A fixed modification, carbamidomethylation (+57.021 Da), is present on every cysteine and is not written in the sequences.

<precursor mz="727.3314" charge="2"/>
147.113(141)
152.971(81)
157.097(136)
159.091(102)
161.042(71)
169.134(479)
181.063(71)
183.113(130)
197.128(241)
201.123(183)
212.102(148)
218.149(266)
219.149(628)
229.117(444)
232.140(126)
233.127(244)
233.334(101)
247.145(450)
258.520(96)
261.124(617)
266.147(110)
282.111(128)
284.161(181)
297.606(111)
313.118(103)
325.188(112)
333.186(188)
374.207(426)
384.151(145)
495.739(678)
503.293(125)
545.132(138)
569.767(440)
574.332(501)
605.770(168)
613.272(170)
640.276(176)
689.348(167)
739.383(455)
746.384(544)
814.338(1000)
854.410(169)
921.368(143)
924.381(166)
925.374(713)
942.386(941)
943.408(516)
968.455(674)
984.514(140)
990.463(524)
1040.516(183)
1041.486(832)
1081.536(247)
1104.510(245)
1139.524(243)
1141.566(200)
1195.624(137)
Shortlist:
* LDSPVQSSCFDAK - 0.90
Calculated monoisotopic mass: 1452.6555 Da
Precursor error: -5.0 ppm
Protein: Alpha-2-macroglobulin (B9G79_16840, A0A1Z3NCB9)
Location: 52-64
Measured neutral mass: 1452.648 Da
Peak assignments: 147.113 y1, 201.123 a2, 218.149 y2, 229.117 b2, 266.147 internal SPV-H2O, 284.161 internal SPV, 325.188 internal PVQ, 569.767 y10^2+, 613.272 y11^2+, 640.276 y5, 814.338 y7, 924.381 y8-H2O, 925.374 y8-NH3, 942.386 y8, 1041.486 y9

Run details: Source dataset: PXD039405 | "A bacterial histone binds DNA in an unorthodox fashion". Conditions of this sample: organism: Bdellovibrio bacteriovorus; material: cells; extract: whole cell extract; method: Q Exactive, HCD, 120 min gradient. Proteolysis was carried out with trypsin. The technique used to fragment the peptides was HCD.